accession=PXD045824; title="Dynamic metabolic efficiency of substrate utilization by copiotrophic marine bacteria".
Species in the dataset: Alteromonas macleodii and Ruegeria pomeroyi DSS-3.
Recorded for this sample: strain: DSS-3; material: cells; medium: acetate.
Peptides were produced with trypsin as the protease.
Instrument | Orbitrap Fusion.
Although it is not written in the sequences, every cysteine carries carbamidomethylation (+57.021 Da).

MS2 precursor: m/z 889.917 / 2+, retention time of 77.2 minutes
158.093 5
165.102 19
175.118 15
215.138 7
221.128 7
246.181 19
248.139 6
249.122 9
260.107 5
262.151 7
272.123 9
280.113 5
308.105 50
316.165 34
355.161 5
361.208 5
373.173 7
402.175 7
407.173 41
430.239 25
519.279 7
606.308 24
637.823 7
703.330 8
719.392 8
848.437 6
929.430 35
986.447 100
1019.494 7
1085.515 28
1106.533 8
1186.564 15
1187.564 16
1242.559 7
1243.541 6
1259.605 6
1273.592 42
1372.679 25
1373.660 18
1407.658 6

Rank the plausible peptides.
FCVVSTVGPEGTDASPR (high, 90%)

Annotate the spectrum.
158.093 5 y1-NH3
165.102 19 ?
175.118 15 y1
215.138 7 ?
221.128 7 ?
246.181 19 ?
248.139 6 ?
249.122 9 ?
260.107 5 internal CV
262.151 7 ?
272.123 9 ?
280.113 5 a2
308.105 50 b2
316.165 34 ?
355.161 5 ?
361.208 5 ?
373.173 7 ?
402.175 7 ?
407.173 41 b3
430.239 25 y4
519.279 7 ?
606.308 24 ?
637.823 7 ?
703.330 8 y7
719.392 8 ?
848.437 6 ?
929.430 35 y9
986.447 100 y10
1019.494 7 ?
1085.515 28 y11
1106.533 8 ?
1186.564 15 y12
1187.564 16 y12 13C
1242.559 7 ?
1243.541 6 ?
1259.605 6 ?
1273.592 42 y13
1372.679 25 y14
1373.660 18 ?
1407.658 6 ?